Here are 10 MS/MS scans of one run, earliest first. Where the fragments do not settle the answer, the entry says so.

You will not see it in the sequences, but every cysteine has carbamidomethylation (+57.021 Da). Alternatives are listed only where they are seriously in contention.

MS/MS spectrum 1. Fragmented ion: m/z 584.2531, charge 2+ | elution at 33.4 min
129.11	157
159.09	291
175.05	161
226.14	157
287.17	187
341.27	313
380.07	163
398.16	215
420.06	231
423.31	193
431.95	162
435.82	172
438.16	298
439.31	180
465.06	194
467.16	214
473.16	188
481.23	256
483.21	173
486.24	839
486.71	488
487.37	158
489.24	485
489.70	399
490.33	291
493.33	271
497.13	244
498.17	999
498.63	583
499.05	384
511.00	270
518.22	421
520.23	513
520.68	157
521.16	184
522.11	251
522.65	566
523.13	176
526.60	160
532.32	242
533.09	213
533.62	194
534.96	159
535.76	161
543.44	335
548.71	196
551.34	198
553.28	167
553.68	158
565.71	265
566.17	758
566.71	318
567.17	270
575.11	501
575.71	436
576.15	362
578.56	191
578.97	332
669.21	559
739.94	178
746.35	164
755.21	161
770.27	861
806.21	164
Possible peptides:
1) DGPQTSNSSM(+15.99)K [0.80]
Observed mass: 1166.492 Da
What each peak is: y6 (669.21), y7 (770.27), y9++ (498.17), b4 (398.16), y1-H2O (129.11), b4-H2O (380.07), b5-H2O (481.23), precursor-H2O++ (575.11)

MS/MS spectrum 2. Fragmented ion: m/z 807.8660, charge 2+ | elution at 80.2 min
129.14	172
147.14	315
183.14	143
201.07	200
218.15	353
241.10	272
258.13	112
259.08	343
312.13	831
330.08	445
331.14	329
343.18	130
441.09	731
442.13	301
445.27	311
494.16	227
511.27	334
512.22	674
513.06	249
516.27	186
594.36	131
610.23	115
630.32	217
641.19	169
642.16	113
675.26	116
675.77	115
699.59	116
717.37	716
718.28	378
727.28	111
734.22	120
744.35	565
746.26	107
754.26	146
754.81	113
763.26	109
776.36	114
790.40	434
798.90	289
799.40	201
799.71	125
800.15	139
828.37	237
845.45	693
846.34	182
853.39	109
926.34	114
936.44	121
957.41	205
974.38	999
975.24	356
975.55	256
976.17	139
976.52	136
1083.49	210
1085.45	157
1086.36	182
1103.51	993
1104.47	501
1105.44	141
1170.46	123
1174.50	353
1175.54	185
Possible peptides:
1) (-17.03)-QAEEAEEQSNANLAK [0.99]
Theoretical neutral mass: 1613.7169 Da; Precursor mass error: +0.3 ppm; Protein: Myosin-8 (Myh8, P13542); Observed mass: 1613.717 Da
What each peak is: y1 (147.14), y2 (218.15), y4 (445.27), y5 (516.27), y6 (630.32), y7 (717.37), y8 (845.45), y9 (974.38), y10 (1103.51), y11 (1174.50), b2 (183.14), b3 (312.13), b4 (441.09), b5 (512.22), b6 (641.19), b11 (1170.46), y1-H2O (129.14), y2-NH3 (201.07), y8-NH3 (828.37), b5-H2O (494.16), y9-NH3 or a9 (957.41), precursor-H2O++ (798.90), b4 isotope (442.13), b5 isotope (513.06), y7 isotope (718.28), y8 isotope (846.34), y9 isotope (975.24), y10 isotope (1104.47), y11 isotope (1175.54)

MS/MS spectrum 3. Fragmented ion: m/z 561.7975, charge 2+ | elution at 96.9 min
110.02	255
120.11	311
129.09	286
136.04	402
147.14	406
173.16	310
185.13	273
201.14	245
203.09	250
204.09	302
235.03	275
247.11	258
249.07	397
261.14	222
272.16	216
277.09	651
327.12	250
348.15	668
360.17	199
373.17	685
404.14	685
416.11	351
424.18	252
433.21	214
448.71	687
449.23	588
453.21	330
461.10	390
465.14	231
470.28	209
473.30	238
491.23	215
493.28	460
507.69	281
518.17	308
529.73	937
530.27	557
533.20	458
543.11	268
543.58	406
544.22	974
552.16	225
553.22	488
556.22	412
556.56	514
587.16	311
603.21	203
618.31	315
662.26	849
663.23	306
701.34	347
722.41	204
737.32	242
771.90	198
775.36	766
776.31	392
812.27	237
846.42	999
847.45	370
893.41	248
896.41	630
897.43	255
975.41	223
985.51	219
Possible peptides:
1) M(+15.99)EAITPFLGK [0.99]
Theoretical neutral mass: 1121.5791 Da; Precursor mass error: +1.2 ppm; Protein: Glycerol-3-phosphate acyltransferase 2, mitochondrial (Gpat2, Q14DK4); Observed mass: 1121.580 Da
What each peak is: y1 (147.14), y2 (204.09), y6 (662.26), y7 (775.36), y8 (846.42), y8++ (424.18), y9 (975.41), b2 (277.09), b3 (348.15), b4 (461.10), y1-H2O (129.09), a2 (249.07), a4 (433.21), y6 isotope (663.23), y7 isotope (776.31), y8 isotope (847.45)

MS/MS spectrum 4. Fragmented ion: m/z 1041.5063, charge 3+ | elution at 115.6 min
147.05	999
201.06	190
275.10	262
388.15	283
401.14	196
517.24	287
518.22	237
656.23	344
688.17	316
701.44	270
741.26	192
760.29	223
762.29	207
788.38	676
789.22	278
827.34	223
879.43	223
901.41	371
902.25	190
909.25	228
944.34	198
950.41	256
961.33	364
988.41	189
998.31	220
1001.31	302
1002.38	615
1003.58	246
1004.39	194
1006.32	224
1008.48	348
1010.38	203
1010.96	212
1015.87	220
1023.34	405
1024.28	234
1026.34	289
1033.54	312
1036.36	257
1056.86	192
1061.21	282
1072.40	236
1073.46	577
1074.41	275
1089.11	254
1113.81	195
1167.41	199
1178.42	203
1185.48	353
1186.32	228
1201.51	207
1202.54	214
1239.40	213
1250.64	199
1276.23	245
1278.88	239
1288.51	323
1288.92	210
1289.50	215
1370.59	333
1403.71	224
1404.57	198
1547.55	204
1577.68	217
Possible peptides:
1) LPSSSTWGQQSNTATCQSQATLSLAEIQK [0.99]
Theoretical neutral mass: 3121.4986 Da; Precursor mass error: -0.5 ppm; Protein: GRB10-interacting GYF protein 2 (Gigyf2, Q6Y7W8); Observed mass: 3121.497 Da
What each peak is: y1 (147.05), y2 (275.10), y3 (388.15), y4 (517.24), y6 (701.44), y7 (788.38), y8 (901.41), y9 (1002.38), y10 (1073.46), y11 (1201.51), y12 (1288.51), y19++ (1026.34), b9 (944.34), b10 (1072.40), b18++ (961.33), b20++ (1061.21), b7-H2O (741.26), b23-H2O++ (1202.54), y7 isotope (789.22), y8 isotope (902.25), y10 isotope (1074.41)

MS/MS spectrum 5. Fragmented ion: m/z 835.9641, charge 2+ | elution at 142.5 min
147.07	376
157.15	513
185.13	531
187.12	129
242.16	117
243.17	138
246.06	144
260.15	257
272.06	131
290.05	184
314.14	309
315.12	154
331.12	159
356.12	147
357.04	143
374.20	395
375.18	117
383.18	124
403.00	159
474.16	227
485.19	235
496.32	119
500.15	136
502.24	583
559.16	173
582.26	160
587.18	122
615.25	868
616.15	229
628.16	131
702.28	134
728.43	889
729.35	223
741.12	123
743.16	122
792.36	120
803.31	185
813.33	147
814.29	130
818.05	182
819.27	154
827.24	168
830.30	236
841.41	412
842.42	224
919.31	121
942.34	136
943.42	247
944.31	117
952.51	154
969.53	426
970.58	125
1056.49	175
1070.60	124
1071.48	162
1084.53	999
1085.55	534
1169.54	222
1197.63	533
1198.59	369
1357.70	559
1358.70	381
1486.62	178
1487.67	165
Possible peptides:
1) ALECLDQLLLQNIK [0.99]
Theoretical neutral mass: 1669.9073 Da; Precursor mass error: +3.8 ppm; Protein: Condensin-2 complex subunit D3 (Ncapd3, Q6ZQK0); Observed mass: 1669.914 Da
What each peak is: y1 (147.07), y2 (260.15), y3 (374.20), y4 (502.24), y5 (615.25), y6 (728.43), y7 (841.41), y8 (969.53), y9 (1084.53), y10 (1197.63), y11 (1357.70), y12 (1486.62), b2 (185.13), b3 (314.14), b4 (474.16), b5 (587.18), b6 (702.28), b7 (830.30), b8 (943.42), b9 (1056.49), b10 (1169.54), y2-H2O (242.16), y2-NH3 (243.17), y3-H2O (356.12), y8-NH3 (952.51), b7-NH3 (813.33), a2 (157.15), a5 (559.16), y4-NH3 or y8++ (485.19), precursor-H2O++ (827.24), y3 isotope (375.18), y5 isotope (616.15), y6 isotope (729.35), y7 isotope (842.42), b8 isotope (944.31), y8 isotope (970.58), y9 isotope (1085.55), y10 isotope (1198.59), y11 isotope (1358.70), y12 isotope (1487.67)

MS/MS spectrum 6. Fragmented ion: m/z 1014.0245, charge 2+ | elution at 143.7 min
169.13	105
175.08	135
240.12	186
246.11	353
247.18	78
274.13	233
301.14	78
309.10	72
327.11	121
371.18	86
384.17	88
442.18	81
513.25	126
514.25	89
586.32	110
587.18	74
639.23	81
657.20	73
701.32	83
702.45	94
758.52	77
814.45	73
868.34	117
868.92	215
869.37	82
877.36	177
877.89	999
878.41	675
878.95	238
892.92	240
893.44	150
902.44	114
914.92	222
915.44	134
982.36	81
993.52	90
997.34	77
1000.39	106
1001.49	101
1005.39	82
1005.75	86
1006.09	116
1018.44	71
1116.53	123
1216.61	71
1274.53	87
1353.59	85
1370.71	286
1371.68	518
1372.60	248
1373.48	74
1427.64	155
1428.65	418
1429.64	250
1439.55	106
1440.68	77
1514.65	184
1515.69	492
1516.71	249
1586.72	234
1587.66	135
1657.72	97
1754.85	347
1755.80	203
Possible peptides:
1) CLPAASGPGTDVSLWNILR [0.99]
Theoretical neutral mass: 2026.0306 Da; Precursor mass error: +1.9 ppm; Protein: Oxysterol-binding protein (Osbpl7, A2A716); Observed mass: 2026.034 Da
What each peak is: y1 (175.08), y5 (701.32), y6 (814.45), y10 (1216.61), y12 (1370.71), y13 (1427.64), y14 (1514.65), y17++ (877.89), b2 (274.13), b3 (371.18), b4 (442.18), b5 (513.25), b7 (657.20), y3-NH3 (384.17), y12-NH3 (1353.59), b7-H2O (639.23), a2 (246.11)

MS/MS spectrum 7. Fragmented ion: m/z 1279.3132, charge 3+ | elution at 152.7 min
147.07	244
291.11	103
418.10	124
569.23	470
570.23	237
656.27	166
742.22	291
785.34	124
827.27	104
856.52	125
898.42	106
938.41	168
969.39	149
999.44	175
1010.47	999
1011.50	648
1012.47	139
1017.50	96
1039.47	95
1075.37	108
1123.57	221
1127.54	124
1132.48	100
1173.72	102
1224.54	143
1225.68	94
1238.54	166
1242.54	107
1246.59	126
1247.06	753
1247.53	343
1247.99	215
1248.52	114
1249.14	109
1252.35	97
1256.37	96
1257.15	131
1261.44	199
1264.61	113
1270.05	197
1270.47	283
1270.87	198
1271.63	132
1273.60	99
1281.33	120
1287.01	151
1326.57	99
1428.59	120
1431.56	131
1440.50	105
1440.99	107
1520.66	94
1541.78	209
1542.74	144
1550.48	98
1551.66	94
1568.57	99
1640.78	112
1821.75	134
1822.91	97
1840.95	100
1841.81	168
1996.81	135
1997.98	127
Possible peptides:
1) QCEPVQPVTTWEIASLPSTAVTSETLPGSLSPPVEK [0.90]
Theoretical neutral mass: 3834.9237 Da; Precursor mass error: -1.6 ppm; Protein: Disks large homolog 1 (Dlg1, Q811D0); Observed mass: 3834.918 Da
What each peak is: y1 (147.07), y5 (569.23), y6 (656.27), y10 (1010.47), y11 (1123.57), y12 (1224.54), y15 (1541.78), y16 (1640.78), y20++ (999.44), b3 (418.10), b6 (742.22), b8 (938.41), b9 (1039.47), b11 (1326.57), b13 (1568.57), b23++ (1242.54), y25-H2O++ (1246.59), b16-H2O (1821.75), y8 or y17++ (856.52), y18-NH3++ or y18-H2O++ (898.42), precursor-H2O+++ (1273.60), y5 isotope (570.23), y10 isotope (1011.50), y12 isotope (1225.68), y15 isotope (1542.74), b16-H2O isotope (1822.91)

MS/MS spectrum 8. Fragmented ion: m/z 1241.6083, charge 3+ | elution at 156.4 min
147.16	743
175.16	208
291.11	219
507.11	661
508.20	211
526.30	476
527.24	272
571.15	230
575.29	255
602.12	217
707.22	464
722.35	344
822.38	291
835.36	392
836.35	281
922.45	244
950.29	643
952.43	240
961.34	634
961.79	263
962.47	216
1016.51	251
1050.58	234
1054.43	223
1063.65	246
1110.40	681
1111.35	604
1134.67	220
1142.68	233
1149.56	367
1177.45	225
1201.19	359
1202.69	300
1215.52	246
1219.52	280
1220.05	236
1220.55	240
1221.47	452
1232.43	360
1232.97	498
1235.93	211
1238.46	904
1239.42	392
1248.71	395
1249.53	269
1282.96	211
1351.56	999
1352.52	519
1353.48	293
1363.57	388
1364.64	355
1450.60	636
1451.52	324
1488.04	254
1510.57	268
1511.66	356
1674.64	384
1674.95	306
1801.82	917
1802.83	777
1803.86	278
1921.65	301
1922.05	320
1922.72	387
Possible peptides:
1) HLFQPVISQVVDFYQPTCIVLQCGADSLGCDR [0.90]
Theoretical neutral mass: 3721.7691 Da; Precursor mass error: +9.1 ppm; Protein: Histone deacetylase 3 (Hdac3, O88895); Observed mass: 3721.803 Da
What each peak is: y1 (175.16), y4 (507.11), y6 (707.22), y7 (822.38), y9 (950.29), y10 (1110.40), y11 (1238.46), y12 (1351.56), y13 (1450.60), y17 (1921.65), y17++ (961.34), b6 (722.35), b7 (835.36), b8 (922.45), b9 (1050.58), b10 (1149.56), b10++ (575.29), b11 (1248.71), b12 (1363.57), b15 (1801.82), y5-H2O (602.12), y17-H2O++ (952.43), y18-H2O++ (1016.51), b20-H2O++ (1177.45), y10 isotope (1111.35), y11 isotope (1239.42), b11 isotope (1249.53), y12 isotope (1352.52), b12 isotope (1364.64), y13 isotope (1451.52), b15 isotope (1802.83)

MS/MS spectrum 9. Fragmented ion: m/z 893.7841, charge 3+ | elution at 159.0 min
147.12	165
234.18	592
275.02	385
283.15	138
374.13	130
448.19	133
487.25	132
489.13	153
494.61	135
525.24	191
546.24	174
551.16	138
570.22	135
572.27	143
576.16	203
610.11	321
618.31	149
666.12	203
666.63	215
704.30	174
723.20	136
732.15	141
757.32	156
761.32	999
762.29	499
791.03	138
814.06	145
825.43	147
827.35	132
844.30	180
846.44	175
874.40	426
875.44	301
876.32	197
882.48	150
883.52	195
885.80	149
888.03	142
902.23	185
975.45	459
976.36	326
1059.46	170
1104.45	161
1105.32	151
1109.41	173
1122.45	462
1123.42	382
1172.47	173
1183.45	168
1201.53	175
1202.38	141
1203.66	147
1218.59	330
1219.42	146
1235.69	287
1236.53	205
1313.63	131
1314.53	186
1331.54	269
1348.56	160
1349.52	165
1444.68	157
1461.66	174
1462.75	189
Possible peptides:
1) GGCVDSTNQSLVLLLM(+15.99)TLGQQDVSK [0.99]
Theoretical neutral mass: 2678.3255 Da; Precursor mass error: +1.8 ppm; Protein: RNA 3'-terminal phosphate cyclase-like protein (Rcl1, Q9JJT0); Observed mass: 2678.330 Da
What each peak is: y1 (147.12), y2 (234.18), y4 (448.19), y6 (704.30), y7 (761.32), y8 (874.40), y9 (975.45), y10 (1122.45), y11 (1235.69), y11++ (618.31), y12 (1348.56), y13 (1461.66), b3 (275.02), b4 (374.13), b5 (489.13), b12++ (610.11), b13 (1331.54), b14 (1444.68), y10-H2O (1104.45), b9-NH3 (902.23), b13-NH3 (1314.53), b6 or y5 (576.16), b12 or y11-NH3 (1218.59), precursor-H2O+++ (888.03), y7 isotope (762.29), y8 isotope (875.44), y9 isotope (976.36), y10 isotope (1123.42), y11 isotope (1236.53), y12 isotope (1349.52), y13 isotope (1462.75)

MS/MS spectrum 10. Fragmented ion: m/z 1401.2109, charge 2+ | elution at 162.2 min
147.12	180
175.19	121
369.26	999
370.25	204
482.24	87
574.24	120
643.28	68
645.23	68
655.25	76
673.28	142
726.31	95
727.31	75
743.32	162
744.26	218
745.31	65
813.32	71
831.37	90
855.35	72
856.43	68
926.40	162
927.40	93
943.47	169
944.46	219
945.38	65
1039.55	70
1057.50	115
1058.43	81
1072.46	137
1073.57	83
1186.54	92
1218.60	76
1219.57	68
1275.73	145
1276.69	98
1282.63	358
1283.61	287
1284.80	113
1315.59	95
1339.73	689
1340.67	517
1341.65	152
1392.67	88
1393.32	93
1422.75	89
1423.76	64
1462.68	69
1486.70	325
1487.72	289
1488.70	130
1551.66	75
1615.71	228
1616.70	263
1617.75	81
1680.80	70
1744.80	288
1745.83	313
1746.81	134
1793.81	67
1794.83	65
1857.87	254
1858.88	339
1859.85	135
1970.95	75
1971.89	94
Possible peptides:
1) TTQQDVASLLEEFGPIESINM(+15.99)IPPR [0.99]
Theoretical neutral mass: 2800.3953 Da; Precursor mass error: +4.3 ppm; Protein: SR-related and CTD-associated factor 4 (Scaf4, Q7TSH6); Observed mass: 2800.407 Da
What each peak is: y3 (369.26), y4 (482.24), y6 (743.32), y7 (856.43), y8 (943.47), y9 (1072.46), y11 (1282.63), y12 (1339.73), y13 (1486.70), y14 (1615.71), y15 (1744.80), y16 (1857.87), y17 (1970.95), b5 (574.24), b6 (673.28), b7 (744.26), b8 (831.37), b9 (944.46), b10 (1057.50), b11 (1186.54), b12 (1315.59), b13 (1462.68), b15 (1616.70), b17 (1858.88), b6-H2O (655.25), b8-H2O (813.32), b10-H2O (1039.55), a6 (645.23), y1 or a2 (175.19), b7-H2O or y6-NH3 (726.31), b9-H2O or y8-NH3 (926.40), y3 isotope (370.25), b7 isotope (745.31), b9 isotope (945.38), b10 isotope (1058.43), y9 isotope (1073.57), y11 isotope (1283.61), y12 isotope (1340.67), y13 isotope (1487.72), b15 isotope (1617.75), y15 isotope (1745.83), b17 isotope (1859.85), y17 isotope (1971.89)

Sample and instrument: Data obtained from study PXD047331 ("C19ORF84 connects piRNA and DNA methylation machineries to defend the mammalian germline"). The origin of the sample is Mus musculus. enzyme=trypsin. The peptide ions were fragmented by HCD; the mass spectrometer was Orbitrap Fusion Lumos. Fragment tolerance: 0.5 m/z.